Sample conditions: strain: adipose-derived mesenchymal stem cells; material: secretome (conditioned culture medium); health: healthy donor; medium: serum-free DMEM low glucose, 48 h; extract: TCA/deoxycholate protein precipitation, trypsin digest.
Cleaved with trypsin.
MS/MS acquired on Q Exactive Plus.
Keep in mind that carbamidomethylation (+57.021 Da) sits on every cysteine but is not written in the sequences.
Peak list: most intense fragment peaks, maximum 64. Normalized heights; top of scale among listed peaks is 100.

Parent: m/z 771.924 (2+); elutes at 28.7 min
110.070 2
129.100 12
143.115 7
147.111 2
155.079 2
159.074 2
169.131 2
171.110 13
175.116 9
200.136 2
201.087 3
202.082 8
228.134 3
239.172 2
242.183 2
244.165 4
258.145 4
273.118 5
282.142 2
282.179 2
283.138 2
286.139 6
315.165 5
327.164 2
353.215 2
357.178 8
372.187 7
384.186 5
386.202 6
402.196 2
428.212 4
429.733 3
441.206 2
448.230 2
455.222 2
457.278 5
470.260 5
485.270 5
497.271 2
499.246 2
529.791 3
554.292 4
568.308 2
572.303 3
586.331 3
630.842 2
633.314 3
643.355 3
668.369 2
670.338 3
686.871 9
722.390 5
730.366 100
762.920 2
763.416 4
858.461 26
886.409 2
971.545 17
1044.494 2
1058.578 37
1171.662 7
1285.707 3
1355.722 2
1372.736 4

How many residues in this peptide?
Its length is 14 residues.

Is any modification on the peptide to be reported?
No reportable modification.

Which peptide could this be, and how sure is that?
1. VASNLSLKPGQCLR - 99%

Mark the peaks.
730.366	y6
1058.578	y9
858.461	y7
971.545	y8
171.110	b2
175.116	y1
686.871	y12^2
202.082	internal SN
372.187	b4
143.115	a2
1171.662	y10
386.202	internal ASNL
315.165	internal SNL
273.118	internal ASN
457.278	a5
722.390	y13^2
485.270	b5
1372.736	y12
554.292	b6-18
258.145	b3
763.416	prec-17^2
633.314	y5
586.331	y10^2
1285.707	y11
228.134	internal NL
429.733	y7^2
572.303	b6
529.791	y9^2
643.355	y11^2
762.920	prec-18^2
448.230	y3
402.196	internal SNLS
283.138	internal PGQ

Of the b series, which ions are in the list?
b2, b3, b4, b5 and b6.

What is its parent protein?
Galectin (LGALS1, A0A8P0SV03), residues 67 to 80 (not unique: other genes encoding it, 3).

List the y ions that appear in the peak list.
y1, y3, y5, y6, y7, y8, y9, y10, y11, y12 and y13.